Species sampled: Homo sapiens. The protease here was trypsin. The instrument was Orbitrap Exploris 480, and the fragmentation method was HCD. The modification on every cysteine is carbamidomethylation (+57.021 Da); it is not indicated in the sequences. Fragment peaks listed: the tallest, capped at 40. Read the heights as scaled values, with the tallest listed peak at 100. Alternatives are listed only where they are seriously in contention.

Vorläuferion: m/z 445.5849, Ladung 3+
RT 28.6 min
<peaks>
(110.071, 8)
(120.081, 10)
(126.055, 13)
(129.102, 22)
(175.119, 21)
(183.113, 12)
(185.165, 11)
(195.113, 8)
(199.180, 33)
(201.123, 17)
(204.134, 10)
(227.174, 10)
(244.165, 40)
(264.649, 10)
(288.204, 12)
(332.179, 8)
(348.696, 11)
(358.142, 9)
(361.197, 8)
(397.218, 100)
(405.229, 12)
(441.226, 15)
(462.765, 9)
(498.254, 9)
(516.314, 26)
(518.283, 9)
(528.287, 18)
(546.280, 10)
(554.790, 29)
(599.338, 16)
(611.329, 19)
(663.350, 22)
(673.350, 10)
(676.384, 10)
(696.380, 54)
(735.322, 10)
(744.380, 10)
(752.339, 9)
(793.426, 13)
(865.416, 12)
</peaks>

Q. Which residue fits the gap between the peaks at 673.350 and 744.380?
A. Gap of 71.030 observed, consistent with residue mass 71.037 for alanine (A).

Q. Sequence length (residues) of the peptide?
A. The peptide is 12 residues long.

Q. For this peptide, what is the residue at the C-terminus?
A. K = lysine.

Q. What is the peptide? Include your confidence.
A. LLLNHASDNIPK, 99%

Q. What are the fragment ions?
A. 244.165 = y2, 199.180 = a2, 554.790 = y10^2+, 129.102 = y1-H2O, 611.329 = y11^2+, 441.226 = y8^2+, 227.174 = b2, 744.380 = y7, 546.280 = y10-NH3^2+, 673.350 = y6, 110.071 = imm(H)

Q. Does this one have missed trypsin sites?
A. Zero.

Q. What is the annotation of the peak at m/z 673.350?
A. The identity of the m/z 673.350 peak is y6: the last 6 residues (SDNIPK), charge 1+.

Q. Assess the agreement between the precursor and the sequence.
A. From the calculated m/z, 445.5857, an error of -1.9 ppm follows.